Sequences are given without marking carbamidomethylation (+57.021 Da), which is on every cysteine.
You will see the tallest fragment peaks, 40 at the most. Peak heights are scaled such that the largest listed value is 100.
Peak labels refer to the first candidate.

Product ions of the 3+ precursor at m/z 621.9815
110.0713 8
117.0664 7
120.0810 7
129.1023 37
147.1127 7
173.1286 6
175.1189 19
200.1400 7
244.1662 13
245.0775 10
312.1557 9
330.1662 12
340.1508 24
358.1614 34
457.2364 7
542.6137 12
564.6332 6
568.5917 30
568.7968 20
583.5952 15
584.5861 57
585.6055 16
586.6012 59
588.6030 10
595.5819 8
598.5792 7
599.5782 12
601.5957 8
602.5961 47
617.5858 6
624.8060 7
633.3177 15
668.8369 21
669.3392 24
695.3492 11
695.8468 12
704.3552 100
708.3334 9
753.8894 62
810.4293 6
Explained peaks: [(175.1189, "y1"), (708.3334, "y6"), (568.7968, "y10²⁺"), (633.3177, "y11²⁺"), (668.8369, "y12²⁺"), (704.3552, "y13²⁺"), (753.8894, "y14²⁺"), (810.4293, "y15²⁺"), (245.0775, "b2"), (358.1614, "b3"), (624.8060, "y11-NH3²⁺"), (695.3492, "y13-H2O²⁺"), (695.8468, "y13-NH3²⁺"), (340.1508, "b3-H2O"), (330.1662, "a3"), (669.3392, "y12²⁺+i")]
Hits:
#1 (fo)-ESLVAAESGRKPYTGDR	0.50
#2 ES(fo)LVAAESGRKPYTGDR	0.35
The site of the modification is ambiguous.
Organism: Homo sapiens | Precursor neutral mass: 1862.923 Da

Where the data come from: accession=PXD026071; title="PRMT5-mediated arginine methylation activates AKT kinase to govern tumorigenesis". This sample is of Homo sapiens origin. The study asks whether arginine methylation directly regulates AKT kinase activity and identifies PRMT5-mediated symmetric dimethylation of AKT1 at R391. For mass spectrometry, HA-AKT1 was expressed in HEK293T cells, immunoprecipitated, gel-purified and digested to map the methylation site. Recorded for this sample: strain: HEK293T; material: cells; genotype: HA-AKT1 overexpression; time: 48 h post transfection; extract: HA immunoprecipitation, AKT1 gel band. Peptides were generated by digestion with trypsin. Recorded with HCD fragmentation (instrument: Orbitrap Fusion Lumos).